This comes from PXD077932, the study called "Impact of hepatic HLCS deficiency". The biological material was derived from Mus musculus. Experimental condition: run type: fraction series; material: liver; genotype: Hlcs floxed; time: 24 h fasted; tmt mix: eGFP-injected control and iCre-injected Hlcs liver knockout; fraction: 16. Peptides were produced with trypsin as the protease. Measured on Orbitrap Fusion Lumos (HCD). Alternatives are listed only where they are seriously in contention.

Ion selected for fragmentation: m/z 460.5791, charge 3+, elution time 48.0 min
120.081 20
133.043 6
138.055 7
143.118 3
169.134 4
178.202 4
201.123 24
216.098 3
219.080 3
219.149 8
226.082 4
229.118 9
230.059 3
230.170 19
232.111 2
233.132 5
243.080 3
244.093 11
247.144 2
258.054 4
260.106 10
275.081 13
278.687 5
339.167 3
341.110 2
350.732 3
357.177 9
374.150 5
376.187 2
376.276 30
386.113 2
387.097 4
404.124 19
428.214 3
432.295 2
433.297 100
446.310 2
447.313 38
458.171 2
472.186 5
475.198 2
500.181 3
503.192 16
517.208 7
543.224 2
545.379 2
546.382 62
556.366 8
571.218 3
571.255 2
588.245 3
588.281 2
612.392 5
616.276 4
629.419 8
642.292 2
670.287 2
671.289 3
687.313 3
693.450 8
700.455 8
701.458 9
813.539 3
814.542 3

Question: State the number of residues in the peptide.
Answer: Number of residues: 10.

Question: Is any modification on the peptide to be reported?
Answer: Yes. To be listed: carbamidomethylation on C2, oxidation on M7 and a TMT 6/10/11-plex tag on K10.

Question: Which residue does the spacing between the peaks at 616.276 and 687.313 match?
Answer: The gap equals 71.037 and corresponds to alanine (A), which has a residue mass of 71.037.

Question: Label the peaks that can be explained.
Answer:
| m/z | ion |
|---|---|
| 376.276 | y1 +K(tmt) |
| 433.297 | y2 +G |
| 546.382 | y3 +L |
| 260.106 | b2 +VC(cam) |
| 374.150 | b3 +N |
| 503.192 | b4 +E |
| 616.276 | b5 +L |
| 687.313 | b6 +A |
| 629.419 | y4-CH4SO |
| 700.455 | y5-CH4SO |
| 813.539 | y6-CH4SO |
| 670.287 | b6-NH3 |
| 232.111 | a2 |
| 475.198 | a4 |
| 588.281 | a5 |
| 216.098 | NE-CO internal |
| 219.080 | AM(ox) internal |
| 226.082 | NE-H2O internal |
| 244.093 | NE internal |
| 275.081 | C(cam)N internal |
| 339.167 | NEL-H2O internal |
| 357.177 | NEL internal |
| 386.113 | C(cam)NE-H2O internal |
| 404.124 | C(cam)NE internal |
| 428.214 | NELA internal |
| 517.208 | C(cam)NEL internal |
| 133.043 | imm C(cam) |
| 230.170 | tag ion |

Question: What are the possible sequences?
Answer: VC(cam)NELAM(ox)LGK(tmt), 99%

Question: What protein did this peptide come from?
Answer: Vitamin D-binding protein (Gc, P21614), residues 28 to 37.

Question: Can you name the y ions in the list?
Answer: y1, y2 and y3.